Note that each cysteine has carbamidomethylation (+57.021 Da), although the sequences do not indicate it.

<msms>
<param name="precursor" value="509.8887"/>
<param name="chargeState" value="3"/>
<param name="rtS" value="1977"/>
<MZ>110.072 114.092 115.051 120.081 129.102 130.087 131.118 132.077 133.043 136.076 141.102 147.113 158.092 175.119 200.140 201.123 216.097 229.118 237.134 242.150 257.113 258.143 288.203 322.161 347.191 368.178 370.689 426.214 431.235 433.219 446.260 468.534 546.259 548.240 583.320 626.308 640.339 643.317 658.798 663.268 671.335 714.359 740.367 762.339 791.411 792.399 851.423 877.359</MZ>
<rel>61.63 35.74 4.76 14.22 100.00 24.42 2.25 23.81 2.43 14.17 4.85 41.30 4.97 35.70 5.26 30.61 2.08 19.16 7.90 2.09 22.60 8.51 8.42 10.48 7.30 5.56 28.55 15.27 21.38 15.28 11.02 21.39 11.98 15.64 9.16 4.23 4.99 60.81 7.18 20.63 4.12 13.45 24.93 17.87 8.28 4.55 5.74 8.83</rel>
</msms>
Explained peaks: [(147.113, "y1 +K"), (347.191, "y3 +AE"), (446.260, "y4 +V"), (583.320, "y5 +H"), (714.359, "y6 +M"), (851.423, "y7 +H"), (426.214, "y7 2+"), (129.102, "y1-H2O"), (130.087, "y1-NH3"), (258.143, "y2-H2O"), (368.178, "int(MVH)"), (110.072, "H immonium"), (133.043, "C(cam) immonium")]
ID: NCGDMVHMHVAEK
Conf.: very strong
Not ruled out: none found
PTMs: only the fixed ones
Molecular formula: C61H98N20O20S3
Precursor error: +0.9 ppm
Explained intensity: 37%
Bond coverage: 6 of 12
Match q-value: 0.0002
Observed mass: 1526.644 Da

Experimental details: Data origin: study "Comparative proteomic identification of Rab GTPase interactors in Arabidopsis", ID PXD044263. Sample: Arabidopsis thaliana. Recorded for this sample: strain: Col-0; material: roots; treatment: naphthyl acetic acid; dose: 5 µM; time: 3 days after treatment (17 days growth); medium: 0.3x Murashige and Skoog, 1% sucrose, liquid; extract: anti-GFP co-immunoprecipitation of crosslinked microsomes. Proteins were digested with trypsin. MS used: Q Exactive.